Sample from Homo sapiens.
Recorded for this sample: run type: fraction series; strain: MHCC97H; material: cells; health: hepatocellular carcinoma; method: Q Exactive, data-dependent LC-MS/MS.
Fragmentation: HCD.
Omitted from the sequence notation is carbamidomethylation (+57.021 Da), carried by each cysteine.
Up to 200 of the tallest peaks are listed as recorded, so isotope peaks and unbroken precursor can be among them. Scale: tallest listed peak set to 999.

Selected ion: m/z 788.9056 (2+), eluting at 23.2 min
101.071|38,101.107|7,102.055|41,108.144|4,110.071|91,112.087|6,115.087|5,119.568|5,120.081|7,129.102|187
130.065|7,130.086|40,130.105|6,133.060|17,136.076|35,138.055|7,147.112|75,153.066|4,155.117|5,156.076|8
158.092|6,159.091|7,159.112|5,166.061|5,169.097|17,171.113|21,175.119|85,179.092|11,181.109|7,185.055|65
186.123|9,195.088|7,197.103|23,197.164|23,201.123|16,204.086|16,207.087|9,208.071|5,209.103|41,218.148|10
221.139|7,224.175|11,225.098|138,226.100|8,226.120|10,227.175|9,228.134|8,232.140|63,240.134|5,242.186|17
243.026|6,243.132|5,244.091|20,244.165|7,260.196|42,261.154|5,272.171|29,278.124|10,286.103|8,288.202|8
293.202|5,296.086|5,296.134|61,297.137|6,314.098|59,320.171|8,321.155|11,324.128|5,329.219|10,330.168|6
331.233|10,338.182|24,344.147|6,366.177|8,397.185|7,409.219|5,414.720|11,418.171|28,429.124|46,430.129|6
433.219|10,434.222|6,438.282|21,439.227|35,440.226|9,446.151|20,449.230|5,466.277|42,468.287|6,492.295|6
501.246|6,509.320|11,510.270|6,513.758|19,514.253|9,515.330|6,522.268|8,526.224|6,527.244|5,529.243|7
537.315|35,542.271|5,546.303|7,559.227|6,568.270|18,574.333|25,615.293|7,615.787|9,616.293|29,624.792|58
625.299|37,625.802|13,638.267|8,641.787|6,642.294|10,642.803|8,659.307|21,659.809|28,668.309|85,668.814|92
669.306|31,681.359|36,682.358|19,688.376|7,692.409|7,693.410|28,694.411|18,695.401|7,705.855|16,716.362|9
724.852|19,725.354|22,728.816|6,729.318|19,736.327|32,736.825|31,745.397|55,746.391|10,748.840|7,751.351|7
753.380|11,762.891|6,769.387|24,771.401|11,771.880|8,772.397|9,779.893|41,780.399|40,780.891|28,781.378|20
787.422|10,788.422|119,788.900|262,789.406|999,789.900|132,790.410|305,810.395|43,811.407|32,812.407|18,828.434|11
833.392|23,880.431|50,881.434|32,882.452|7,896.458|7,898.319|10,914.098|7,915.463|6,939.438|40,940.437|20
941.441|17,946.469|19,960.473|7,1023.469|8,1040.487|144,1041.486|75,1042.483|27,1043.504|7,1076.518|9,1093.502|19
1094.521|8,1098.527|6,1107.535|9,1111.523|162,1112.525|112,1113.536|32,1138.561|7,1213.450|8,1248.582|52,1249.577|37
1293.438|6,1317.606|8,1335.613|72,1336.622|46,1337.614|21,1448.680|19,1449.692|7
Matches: {"KISHATEELETYR": "very likely, 90%"}
PTMs: none | Chemical formula: C68H109N19O24 | Calculated monoisotopic mass: 1575.7893 Da | Error: +4.7 ppm | Bonds covered: 12 of 12 | Neutral mass: 1575.797 Da | Order not shown by the fragments: none
Matched peaks: a1 101.107, imm(E) 102.055, imm(H) 110.071, imm(R-NH3) 112.087, imm(Y) 136.076, y1-NH3 158.092, y1 175.119, internal HA-CO 181.109, internal SH-CO 197.103, internal IS 201.123, internal SH-H2O 207.087, internal HA 209.103, b2-H2O 224.175, internal SH 225.098, internal SH isotope 226.100, b2 242.186, internal EL 243.132, internal SHA-H2O 278.124, internal SHA 296.134, internal SHA isotope 297.137, y2-H2O 320.171, y2-NH3 321.155, b3 329.219, y2 338.182, y6-NH3 2+ 397.185, internal ISHA 409.219, a4 438.282, y3 439.227, b4 466.277, a5 509.320, b5 537.315, y4 568.270, y10-H2O 2+ 615.787, y10 2+ 624.792, y10 2+ isotope 625.299, y10 2+ 2nd isotope 625.802, y11-H2O 2+ 659.307, y11-H2O 2+ isotope 659.809, y11 2+ 668.309, y11 2+ isotope 668.814, y5 681.359, y5 isotope 682.358, y12 2+ 724.852, y12 2+ isotope 725.354, precursor-H2O 2+ 779.893, precursor-H2O 2+ isotope 780.399, precursor 2+ 788.900, y6 810.395, y7 939.438, y7 isotope 940.437, y7 2nd isotope 941.441, y8-NH3 1023.469, y8 1040.487, y8 isotope 1041.486, y8 2nd isotope 1042.483, y9-H2O 1093.502, y9 1111.523, y9 isotope 1112.525, y9 2nd isotope 1113.536, b10 1138.561, y10 1248.582, y10 isotope 1249.577, y11-H2O 1317.606, y11 1335.613, y11 isotope 1336.622, y11 2nd isotope 1337.614